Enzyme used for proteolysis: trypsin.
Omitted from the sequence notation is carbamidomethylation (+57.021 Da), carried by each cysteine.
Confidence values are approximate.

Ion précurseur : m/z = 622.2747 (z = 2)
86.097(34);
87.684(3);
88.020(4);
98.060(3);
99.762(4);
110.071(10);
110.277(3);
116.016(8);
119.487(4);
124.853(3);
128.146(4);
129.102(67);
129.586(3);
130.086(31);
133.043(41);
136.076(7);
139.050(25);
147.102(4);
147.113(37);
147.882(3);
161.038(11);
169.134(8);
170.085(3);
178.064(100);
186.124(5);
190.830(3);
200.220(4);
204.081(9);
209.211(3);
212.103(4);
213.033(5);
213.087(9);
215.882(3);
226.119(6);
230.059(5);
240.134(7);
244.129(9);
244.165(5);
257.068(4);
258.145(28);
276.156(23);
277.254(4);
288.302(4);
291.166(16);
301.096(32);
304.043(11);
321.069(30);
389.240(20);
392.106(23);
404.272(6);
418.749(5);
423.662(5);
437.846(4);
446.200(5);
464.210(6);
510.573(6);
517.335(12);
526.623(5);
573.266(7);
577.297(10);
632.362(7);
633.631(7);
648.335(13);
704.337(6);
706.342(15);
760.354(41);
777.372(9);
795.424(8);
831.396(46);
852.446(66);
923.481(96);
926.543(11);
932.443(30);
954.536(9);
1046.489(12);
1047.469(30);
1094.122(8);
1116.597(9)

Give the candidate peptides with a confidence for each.
CCAGYDKIEK [0.99]

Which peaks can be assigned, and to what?
86.097	imm. L/I
129.102	y1-H2O
130.086	y1-NH3
133.043	a1
136.076	imm. Y
147.113	y1
258.145	y2-H2O
276.156	y2
321.069	b2
389.240	y3
392.106	b3
517.335	y4
632.362	y5
795.424	y6
852.446	y7
923.481	y8

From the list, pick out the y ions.
y1, y2, y3, y4, y5, y6, y7 and y8.

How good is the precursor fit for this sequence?
The error is -2.0 ppm relative to the theoretical m/z of 622.2759.

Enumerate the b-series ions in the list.
b2 and b3.